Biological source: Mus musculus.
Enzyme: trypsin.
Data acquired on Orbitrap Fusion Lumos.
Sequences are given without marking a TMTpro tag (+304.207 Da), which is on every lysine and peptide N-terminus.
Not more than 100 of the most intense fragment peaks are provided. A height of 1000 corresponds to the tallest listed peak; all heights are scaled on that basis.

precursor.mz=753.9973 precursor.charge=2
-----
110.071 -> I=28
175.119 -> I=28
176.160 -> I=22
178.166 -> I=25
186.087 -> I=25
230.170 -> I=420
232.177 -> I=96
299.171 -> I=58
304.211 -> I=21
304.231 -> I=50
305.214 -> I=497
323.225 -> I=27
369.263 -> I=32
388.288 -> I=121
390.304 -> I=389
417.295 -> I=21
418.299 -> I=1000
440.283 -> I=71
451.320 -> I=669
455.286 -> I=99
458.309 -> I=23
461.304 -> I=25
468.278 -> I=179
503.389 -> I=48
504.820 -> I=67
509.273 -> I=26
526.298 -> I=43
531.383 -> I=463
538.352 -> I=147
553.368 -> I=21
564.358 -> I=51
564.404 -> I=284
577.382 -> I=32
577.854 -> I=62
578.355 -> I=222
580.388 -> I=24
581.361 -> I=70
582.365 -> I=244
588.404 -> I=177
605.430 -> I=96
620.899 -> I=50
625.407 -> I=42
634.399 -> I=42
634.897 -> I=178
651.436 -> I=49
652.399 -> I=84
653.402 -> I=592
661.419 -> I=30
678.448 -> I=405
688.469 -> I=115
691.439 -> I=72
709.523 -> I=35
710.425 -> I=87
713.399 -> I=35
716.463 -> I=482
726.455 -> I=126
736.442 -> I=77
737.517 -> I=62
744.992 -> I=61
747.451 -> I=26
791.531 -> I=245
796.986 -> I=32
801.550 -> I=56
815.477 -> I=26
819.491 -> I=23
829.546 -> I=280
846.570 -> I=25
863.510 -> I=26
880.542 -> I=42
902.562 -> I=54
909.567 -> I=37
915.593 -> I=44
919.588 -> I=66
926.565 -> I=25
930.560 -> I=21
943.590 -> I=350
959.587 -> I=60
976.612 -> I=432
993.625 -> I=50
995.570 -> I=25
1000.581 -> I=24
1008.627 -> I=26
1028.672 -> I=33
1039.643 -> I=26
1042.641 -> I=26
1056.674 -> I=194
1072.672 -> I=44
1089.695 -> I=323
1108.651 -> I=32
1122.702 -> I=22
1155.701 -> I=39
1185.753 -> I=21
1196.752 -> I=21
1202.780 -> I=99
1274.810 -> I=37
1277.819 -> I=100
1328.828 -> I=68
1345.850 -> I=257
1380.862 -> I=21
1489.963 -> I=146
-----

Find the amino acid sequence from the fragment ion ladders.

For precursor m/z 753.9973 and charge 2+: neutral mass 1505.980 Da.

Here is the y series, read from the C-terminus and starting from water plus a proton (19.018):
y1 451.320: +432.302 = K(+304.21)
y2 564.404: +113.084 = L/I
y3 678.448: +114.044 = N
y4 791.531: +113.083 = L/I
y5 919.588: +128.057 = Q
y6 976.612: +57.024 = G
y7 1089.695: +113.083 = L/I
Step from the final y ion to the whole peptide (MH+): 417.29 = L/I with the terminal +304.21

Here is the b series, read from the N-terminus and starting from a proton (1.007):
b1 418.299: +417.292 = L/I with the terminal +304.21
b2 531.383: +113.084 = L/I
b3 588.404: +57.021 = G
b4 716.463: +128.059 = Q
b5 829.546: +113.083 = L/I
b6 943.590: +114.044 = N
b7 1056.674: +113.084 = L/I
The whole peptide (MH+ - H2O) lies 432.30 above the last b ion, matching K(+304.21)

Sequence matched: LIGQLNLK (theoretical mass 1505.979 Da). Note that the steps do not separate L from I.

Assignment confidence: almost certain, 99%
Marked peaks: 418.299 [b1] | 451.320 [y1] | 305.214 [tag ion] | 716.463 [b4] | 531.383 [b2] | 976.612 [y6] | 678.448 [y3] | 390.304 [a1] | 943.590 [b6] | 1089.695 [y7] | 564.404 [y2] | 829.546 [b5] | 791.531 [y4] | 1056.674 [b7] | 588.404 [b3] | 688.469 [a4] | 919.588 [y5] | 744.992 [precursor-18(2+)] | 959.587 [y6-17] | 299.171 [internal IGQ] | 801.550 [a5] | 902.562 [y5-17] | 503.389 [a2] | 1072.672 [y7-17] | 915.593 [a6] | 1028.672 [a7] | 661.419 [y3-17] | 1039.643 [b7-17] | 926.565 [b6-17] | 186.087 [internal GQ]